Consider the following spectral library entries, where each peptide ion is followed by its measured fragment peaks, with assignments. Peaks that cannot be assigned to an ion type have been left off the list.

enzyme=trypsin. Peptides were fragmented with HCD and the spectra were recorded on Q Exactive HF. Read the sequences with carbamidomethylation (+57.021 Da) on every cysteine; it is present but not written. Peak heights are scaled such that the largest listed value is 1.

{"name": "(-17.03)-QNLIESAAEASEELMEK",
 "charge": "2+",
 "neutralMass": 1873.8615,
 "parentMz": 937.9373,
 "masses": [101.071, 129.102, 130.086, 147.113, 243.132, 258.144, 311.170, 339.166, 407.189, 424.255, 452.249, 520.278, 581.288, 650.314, 721.351, 865.386, 1065.472, 1136.512, 1207.551, 1294.570, 1423.631],
 "heights": [0.148, 0.319, 0.149, 0.419, 0.285, 0.210, 0.519, 1.000, 0.261, 0.552, 0.835, 0.159, 0.221, 0.194, 0.208, 0.209, 0.263, 0.488, 0.149, 0.338, 0.289],
 "ion": ["Q immonium", "y1-H2O", "y1-NH3", "y1", "internal-IE", "y2-H2O", "a3", "b3", "y3", "a4", "b4", "y4", "b5", "b6-H2O", "b7-H2O", "y7", "y9", "y10", "y11", "y12", "y13"]}
Estimated probability: 99%

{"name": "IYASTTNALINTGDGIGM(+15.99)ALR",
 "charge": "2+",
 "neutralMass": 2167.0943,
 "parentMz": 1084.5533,
 "masses": [136.075, 175.118, 228.133, 249.159, 277.153, 287.133, 348.191, 499.297, 563.297, 669.401, 733.402, 822.391, 905.448, 942.498, 1006.489, 1056.539, 1103.510, 1120.539, 1169.618, 1233.618, 1282.702, 1346.696, 1467.781],
 "heights": [0.656, 0.775, 0.232, 0.805, 0.786, 0.270, 0.310, 0.268, 0.428, 0.612, 0.498, 0.286, 0.356, 0.289, 0.340, 0.949, 0.219, 1.000, 0.691, 0.673, 0.484, 0.528, 0.231],
 "ion": ["Y immonium", "y1", "internal-GIG", "a2", "b2", "internal-TNA", "b3", "y5-CH4SO", "y5", "y7-CH4SO", "y7", "b8", "y9", "y10-CH4SO", "y10", "y11-CH4SO", "y11-NH3", "y11", "y12-CH4SO", "y12", "y13-CH4SO", "y13", "y15-CH4SO"]}
Estimated probability: 99%

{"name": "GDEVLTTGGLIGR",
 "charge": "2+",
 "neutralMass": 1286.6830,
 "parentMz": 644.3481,
 "masses": [102.055, 145.060, 158.092, 173.055, 175.119, 228.134, 232.140, 302.097, 401.165, 572.351, 673.397, 774.444, 887.531],
 "heights": [0.428, 0.167, 0.170, 0.654, 0.526, 0.169, 0.238, 0.787, 0.286, 0.383, 0.433, 1.000, 0.722],
 "ion": ["E immonium", "a2", "y1-NH3", "b2", "y1", "internal-GGL", "y2", "b3", "b4", "y6", "y7", "y8", "y9"]}
Estimated probability: 99%

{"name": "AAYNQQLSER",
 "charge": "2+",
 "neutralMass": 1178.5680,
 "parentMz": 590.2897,
 "masses": [101.071, 102.055, 115.086, 136.075, 143.081, 175.118, 391.193, 504.278, 632.334, 760.392, 874.433],
 "heights": [0.174, 0.102, 0.196, 1.000, 0.143, 0.435, 0.139, 0.121, 0.118, 0.116, 0.198],
 "ion": ["Q immonium", "E immonium", "a2", "Y immonium", "b2", "y1", "y3", "y4", "y5", "y6", "y7"]}
Estimated probability: 99%

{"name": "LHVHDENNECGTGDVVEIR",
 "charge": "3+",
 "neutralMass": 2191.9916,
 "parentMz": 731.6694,
 "masses": [102.055, 110.071, 133.043, 158.092, 175.118, 216.097, 251.148, 288.202, 480.220, 615.383, 787.424, 888.485, 945.502, 1105.528],
 "heights": [0.187, 0.328, 0.145, 1.000, 0.691, 0.334, 0.318, 0.310, 0.151, 0.202, 0.291, 0.154, 0.347, 0.178],
 "ion": ["E immonium", "H immonium", "C(cam) immonium", "y1-NH3", "y1", "internal-GTG", "b2", "y2", "b8++", "y5", "y7", "y8", "y9", "y10"]}
Estimated probability: 99%